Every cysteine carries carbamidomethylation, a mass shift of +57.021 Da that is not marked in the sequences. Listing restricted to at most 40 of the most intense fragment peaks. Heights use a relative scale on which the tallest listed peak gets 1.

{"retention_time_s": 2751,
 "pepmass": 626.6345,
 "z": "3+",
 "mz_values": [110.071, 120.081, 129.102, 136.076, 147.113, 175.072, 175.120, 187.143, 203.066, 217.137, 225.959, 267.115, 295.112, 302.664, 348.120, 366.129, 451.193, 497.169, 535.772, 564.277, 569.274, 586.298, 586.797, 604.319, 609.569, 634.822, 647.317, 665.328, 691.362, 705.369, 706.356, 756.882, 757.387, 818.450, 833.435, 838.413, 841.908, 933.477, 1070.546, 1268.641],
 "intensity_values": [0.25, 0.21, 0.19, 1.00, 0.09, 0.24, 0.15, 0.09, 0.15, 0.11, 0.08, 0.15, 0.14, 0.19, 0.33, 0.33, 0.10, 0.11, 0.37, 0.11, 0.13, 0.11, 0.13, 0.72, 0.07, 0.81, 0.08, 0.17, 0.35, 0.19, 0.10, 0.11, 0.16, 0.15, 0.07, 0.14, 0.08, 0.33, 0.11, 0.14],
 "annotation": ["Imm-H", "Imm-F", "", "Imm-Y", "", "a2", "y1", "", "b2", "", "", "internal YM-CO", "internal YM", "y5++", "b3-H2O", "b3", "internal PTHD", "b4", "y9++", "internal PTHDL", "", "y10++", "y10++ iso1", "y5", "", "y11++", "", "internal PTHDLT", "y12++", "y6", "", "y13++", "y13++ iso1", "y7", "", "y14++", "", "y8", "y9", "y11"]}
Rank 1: DSYMIPTHDLTPGQFR 99%
Molecular formula: C83H124N22O26S
Mass error: +2.1 ppm
Share of listed intensity explained: 87%
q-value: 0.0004
From protein: Cytochrome c oxidase subunit 2 (COII, C7S7A9)
Taxon: Scophthalmus maximus
Termini: one end was not made by the enzyme

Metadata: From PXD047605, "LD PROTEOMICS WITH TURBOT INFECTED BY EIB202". Material from Scophthalmus maximus was analysed. Liver homogenised in sucrose buffer, lipid droplets purified by ultracentrifugation and washing, proteins extracted; 4D label-free LC-MS/MS on Q Exactive HF. The proteins were cleaved with trypsin. Peptides were fragmented with HCD and the spectra were recorded on Q Exactive HF.